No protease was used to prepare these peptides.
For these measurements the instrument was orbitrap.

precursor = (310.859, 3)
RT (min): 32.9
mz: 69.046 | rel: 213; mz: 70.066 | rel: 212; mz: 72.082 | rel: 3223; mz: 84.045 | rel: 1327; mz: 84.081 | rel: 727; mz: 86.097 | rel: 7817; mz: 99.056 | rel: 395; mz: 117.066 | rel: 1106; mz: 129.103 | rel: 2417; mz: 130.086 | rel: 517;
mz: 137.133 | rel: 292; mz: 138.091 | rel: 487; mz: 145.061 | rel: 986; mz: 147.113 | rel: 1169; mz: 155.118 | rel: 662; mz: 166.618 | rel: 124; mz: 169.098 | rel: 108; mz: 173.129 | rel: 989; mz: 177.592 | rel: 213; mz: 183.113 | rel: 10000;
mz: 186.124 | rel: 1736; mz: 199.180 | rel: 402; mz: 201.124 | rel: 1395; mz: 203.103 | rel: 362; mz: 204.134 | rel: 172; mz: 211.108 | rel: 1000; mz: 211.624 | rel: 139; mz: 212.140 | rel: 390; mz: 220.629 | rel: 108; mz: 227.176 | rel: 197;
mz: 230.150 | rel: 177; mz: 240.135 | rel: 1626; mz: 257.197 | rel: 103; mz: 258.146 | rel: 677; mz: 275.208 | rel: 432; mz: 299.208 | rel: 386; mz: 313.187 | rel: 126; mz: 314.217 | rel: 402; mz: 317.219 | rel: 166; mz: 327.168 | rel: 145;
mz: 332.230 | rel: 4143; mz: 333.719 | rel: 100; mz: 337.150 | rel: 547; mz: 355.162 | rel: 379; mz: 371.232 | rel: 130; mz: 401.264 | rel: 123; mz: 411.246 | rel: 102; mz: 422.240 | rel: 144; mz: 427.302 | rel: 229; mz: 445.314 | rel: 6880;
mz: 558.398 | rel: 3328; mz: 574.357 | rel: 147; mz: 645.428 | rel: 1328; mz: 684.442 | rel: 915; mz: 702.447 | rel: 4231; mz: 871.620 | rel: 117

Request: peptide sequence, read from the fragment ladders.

Given a precursor m/z of 310.859 and a charge of 3+, the neutral mass equals 929.555 Da.

For the y series, read from the C-terminus and start from water plus a proton (19.018):
y1 147.113: +128.095 = K
y2 275.208: +128.095 = K
y3 332.230: +57.022 = G
y4 445.314: +113.084 = L/I
y5 558.398: +113.084 = L/I
y6 645.428: +87.030 = S
y7 702.447: +57.019 = G
End of the y ladder to MH+: 228.12 = tentatively D + L/I, or E + V, order unknown

These steps get as far as [gap 228.12]GSLLGKK, leaving the gaps open. I and L are not distinguished.

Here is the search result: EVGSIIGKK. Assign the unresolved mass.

EV accounts for the 228.12 gap (calc. 228.111).
Whole peptide: calculated 929.555 Da, measured 929.555.

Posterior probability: 99%
Interpreted peaks:
86.097: L/I immonium
445.314: y4
702.447: y7
332.230: y3
558.398: y5
72.082: V immonium
129.103: y1-H2O
186.124: int GK
201.124: a2
645.428: y6
84.045: E-H2O immonium
147.113: y1
117.066: int GS-CO
211.108: b2-H2O
145.061: int GS
684.442: y7-H2O
84.081: K-NH3 immonium
258.146: a3
130.086: y1-NH3
275.208: y2
199.180: int II-CO
314.217: y6-H2O^2
299.208: int IGK
355.162: b4-H2O
427.302: y4-H2O
227.176: int II
371.232: int GSII
166.618: y3^2
401.264: y8^2
257.197: y2-H2O